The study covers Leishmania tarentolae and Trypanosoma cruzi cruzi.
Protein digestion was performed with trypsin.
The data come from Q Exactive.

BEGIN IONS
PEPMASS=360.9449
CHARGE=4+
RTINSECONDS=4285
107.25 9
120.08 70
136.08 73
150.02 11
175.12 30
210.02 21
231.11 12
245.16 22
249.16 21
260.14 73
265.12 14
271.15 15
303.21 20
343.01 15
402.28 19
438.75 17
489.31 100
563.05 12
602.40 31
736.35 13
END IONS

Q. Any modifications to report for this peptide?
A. Negative.

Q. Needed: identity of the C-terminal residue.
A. Arginine (R)

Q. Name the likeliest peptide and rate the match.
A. GGREFEYLSVKR
Confidence in the match: 0.99

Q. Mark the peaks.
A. immonium F 120.08 | immonium Y 136.08 | y1 175.12 | y4^2+ 245.16 | b3 271.15 | y2 303.21 | y3 402.28 | y7-18^2+ 438.75 | y4 489.31 | y5 602.40

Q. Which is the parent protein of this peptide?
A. Uncharacterized protein (C3747_255g28, A0A2V2VQB6, Trypanosoma cruzi), residues 95 to 106 (shared; other genes: 2).

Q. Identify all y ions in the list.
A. y1, y2, y3, y4 and y5.